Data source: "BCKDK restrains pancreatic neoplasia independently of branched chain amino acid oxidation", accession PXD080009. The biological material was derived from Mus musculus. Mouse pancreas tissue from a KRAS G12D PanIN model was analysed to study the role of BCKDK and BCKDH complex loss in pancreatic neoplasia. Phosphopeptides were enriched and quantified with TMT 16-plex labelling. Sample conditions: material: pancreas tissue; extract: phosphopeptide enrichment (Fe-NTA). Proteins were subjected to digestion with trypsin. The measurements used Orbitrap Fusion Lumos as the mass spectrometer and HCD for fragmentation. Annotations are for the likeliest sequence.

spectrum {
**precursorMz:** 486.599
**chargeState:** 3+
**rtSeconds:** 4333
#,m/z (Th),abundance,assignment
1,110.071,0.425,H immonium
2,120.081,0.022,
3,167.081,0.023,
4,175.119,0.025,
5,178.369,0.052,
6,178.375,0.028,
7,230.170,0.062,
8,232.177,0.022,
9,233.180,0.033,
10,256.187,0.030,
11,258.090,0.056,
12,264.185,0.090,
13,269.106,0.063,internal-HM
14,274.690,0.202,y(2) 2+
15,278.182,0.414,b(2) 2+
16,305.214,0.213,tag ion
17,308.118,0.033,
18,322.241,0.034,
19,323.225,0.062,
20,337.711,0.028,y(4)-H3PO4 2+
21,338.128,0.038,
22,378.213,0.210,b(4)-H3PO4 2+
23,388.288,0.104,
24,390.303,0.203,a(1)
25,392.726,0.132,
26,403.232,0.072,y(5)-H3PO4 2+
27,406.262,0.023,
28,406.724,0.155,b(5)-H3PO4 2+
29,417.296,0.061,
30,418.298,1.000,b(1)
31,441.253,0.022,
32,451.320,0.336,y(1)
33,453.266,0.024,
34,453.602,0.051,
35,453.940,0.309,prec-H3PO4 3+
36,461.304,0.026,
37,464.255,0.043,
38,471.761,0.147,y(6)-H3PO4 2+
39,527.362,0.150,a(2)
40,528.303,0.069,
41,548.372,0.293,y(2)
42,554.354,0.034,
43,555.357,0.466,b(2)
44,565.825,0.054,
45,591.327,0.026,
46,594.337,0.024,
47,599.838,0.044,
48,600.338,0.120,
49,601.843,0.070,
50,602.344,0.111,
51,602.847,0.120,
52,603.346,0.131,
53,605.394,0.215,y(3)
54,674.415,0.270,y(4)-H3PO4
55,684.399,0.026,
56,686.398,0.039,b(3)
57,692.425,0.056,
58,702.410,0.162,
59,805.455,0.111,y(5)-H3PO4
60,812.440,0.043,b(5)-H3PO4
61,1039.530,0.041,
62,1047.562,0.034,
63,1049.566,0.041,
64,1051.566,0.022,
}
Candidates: {"[TMTpro]-IHMS[Phospho]GPK[TMTpro]": "near certain"}
Modified residues: a TMTpro tag on the N-terminus, phosphorylation on S4 and a TMTpro tag on K7; Calculated monoisotopic mass: 1456.7759 Da; Explained intensity: 70%; Bond coverage: 6 of 6; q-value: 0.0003; Protein match: AHNAK nucleoprotein (Ahnak, E9Q616); Protein's organism: Mus musculus; Precursor neutral mass: 1456.775 Da; Order not shown by the fragments: none